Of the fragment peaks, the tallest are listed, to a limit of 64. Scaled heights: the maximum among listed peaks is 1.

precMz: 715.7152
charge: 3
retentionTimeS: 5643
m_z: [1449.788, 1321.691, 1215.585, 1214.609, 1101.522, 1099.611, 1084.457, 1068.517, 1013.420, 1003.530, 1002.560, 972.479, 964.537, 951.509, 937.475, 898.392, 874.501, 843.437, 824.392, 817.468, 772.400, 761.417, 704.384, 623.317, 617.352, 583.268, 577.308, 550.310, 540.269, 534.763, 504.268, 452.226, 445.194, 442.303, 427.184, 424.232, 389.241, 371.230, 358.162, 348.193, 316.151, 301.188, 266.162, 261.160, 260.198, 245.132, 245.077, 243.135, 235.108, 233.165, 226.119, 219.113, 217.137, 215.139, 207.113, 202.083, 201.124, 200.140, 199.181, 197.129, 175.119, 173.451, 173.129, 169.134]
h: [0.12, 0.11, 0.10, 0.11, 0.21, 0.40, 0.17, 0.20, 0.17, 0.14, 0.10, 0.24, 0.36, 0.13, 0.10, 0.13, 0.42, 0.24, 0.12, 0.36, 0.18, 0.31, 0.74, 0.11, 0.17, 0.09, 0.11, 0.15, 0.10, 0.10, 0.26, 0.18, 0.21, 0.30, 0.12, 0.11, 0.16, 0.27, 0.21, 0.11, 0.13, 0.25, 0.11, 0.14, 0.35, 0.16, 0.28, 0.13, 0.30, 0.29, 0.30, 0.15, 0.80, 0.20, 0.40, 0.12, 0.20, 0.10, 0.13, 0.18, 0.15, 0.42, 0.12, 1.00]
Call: IMSNLHKDEIFISIDELK
Est. probability: 70%
Close rivals: IMSNLHKDELFISIDELK (confidence 25%)
Mass alone cannot separate the I and L versions.
Ions assigned (best match):
* 217.137 = a2
* 245.132 = b2
* 260.198 = y2
* 316.151 = internal SID
* 348.193 = internal FIS
* 358.162 = internal DEI
* 371.230 = y3-H2O
* 389.241 = y3
* 445.194 = internal SIDE
* 452.226 = internal SNLH
* 504.268 = y4
* 534.763 = b9^2
* 617.352 = y5
* 704.384 = y6
* 817.468 = y7
* 964.537 = y8
* 1068.517 = b9
* 1321.691 = y11
* 1449.788 = y12

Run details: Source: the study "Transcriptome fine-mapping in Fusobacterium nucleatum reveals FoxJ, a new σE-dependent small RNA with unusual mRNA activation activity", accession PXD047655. The sample was sourced from Fusobacterium nucleatum subsp. nucleatum ATCC 23726. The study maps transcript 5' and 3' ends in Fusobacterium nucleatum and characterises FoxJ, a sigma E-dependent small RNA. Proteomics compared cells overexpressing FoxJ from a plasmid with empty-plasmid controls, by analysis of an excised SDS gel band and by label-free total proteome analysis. Sample conditions: strain: ATCC 23726; material: cells; genome: NZ_CP028109.1. Digestion protease: trypsin. Instrument used: Orbitrap Fusion. Fragmentation used: HCD.